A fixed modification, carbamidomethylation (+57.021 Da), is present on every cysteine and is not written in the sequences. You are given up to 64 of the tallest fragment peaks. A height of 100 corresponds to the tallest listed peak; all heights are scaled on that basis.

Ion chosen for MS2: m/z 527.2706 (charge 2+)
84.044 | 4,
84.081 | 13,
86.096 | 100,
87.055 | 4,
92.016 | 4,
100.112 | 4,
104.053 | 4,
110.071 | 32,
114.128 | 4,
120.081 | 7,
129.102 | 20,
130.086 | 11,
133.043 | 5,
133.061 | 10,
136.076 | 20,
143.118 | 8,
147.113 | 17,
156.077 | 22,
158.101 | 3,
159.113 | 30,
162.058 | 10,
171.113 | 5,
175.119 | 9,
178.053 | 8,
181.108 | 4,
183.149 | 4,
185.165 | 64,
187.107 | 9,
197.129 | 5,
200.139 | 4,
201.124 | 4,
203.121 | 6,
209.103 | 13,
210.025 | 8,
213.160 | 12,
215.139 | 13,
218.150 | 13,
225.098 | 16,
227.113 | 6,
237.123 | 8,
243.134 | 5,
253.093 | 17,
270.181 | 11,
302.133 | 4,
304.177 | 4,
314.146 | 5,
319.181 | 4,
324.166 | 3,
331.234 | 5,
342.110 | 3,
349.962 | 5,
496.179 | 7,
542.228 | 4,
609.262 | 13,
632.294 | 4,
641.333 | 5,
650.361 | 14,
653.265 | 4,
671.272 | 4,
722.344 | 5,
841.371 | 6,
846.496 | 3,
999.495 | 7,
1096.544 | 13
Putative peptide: LVGLENNSAH (good)
Chemical formula: C44H72N14O16
Calculated mass: 1052.5251 Da
Error: +1.5 ppm
Explained intensity: 42%
Bonds covered: 7 of 9
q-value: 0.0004
Source protein: Calicin (Ccin, Q8CDE2)
Protein positions: 240-249
Precursor neutral mass: 1052.527 Da
Cleavage: one end was not made by the enzyme
Peak identities: 84.04 (E-H2O immonium), 86.10 (L/I immonium), 87.06 (N immonium), 110.07 (H immonium), 156.08 (y1), 185.17 (a2), 209.10 (y2-H2O), 213.16 (b2), 227.11 (y2), 270.18 (b3), 314.15 (y3), 542.23 (y5), 653.27 (y6-H2O), 671.27 (y6), 841.37 (y8)

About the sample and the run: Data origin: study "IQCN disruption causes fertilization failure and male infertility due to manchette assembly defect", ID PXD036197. The sample under study is from Mus musculus. Experimental condition: strain: C57BL/6J; material: testis; time: 8 weeks of age; extract: calmodulin immunoprecipitation eluate. Enzyme used for proteolysis: trypsin. The experiment used Q Exactive HF as its mass spectrometer. The software merged each recognised isotope cluster into one peak at charge 1.